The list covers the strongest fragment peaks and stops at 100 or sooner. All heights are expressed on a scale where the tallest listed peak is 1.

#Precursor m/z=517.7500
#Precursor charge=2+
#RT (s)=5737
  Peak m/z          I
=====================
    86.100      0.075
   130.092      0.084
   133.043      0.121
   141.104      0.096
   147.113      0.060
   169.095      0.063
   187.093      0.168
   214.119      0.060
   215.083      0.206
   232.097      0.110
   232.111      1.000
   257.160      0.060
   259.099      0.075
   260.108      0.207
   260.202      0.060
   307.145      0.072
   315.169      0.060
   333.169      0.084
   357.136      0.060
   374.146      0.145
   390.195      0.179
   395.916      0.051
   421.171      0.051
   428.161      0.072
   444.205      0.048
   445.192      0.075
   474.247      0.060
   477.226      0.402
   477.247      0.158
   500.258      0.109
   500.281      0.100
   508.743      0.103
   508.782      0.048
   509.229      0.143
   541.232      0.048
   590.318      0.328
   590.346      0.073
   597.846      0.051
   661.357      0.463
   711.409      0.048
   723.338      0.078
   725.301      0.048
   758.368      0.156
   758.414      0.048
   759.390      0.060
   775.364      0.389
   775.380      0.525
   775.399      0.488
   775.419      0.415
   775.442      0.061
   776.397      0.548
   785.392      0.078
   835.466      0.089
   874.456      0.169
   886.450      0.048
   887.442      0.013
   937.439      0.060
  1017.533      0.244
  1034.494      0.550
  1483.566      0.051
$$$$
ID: C[Carbamidomethyl]VNALSGGEK
Confidence: 99%
PTMs: carbamidomethylation on C1; Molecular formula: C41H71N13O16S; Calculated mass: 1033.4862 Da; Error: -0.8 ppm; Cleavages seen: 7 of 9; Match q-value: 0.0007
Assignments: a1 at 133.043, y1 at 147.113, internal-VN at 214.119, a2 at 232.111, b2 at 260.108, y3-H2O at 315.169, b3 at 374.146, y4 at 390.195, b4-NH3 at 428.161, b4 at 445.192, y5 at 477.226, precursor-H2O(2+) at 508.743, precursor-NH3(2+) at 509.229, y6 at 590.318, y7 at 661.357, y8-NH3 at 758.368, y8 at 775.399, y9 at 874.456, precursor at 1034.494

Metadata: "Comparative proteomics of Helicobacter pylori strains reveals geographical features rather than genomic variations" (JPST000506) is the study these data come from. Sample details: organism: Helicobacter pylori. Peptides were generated by digestion with trypsin.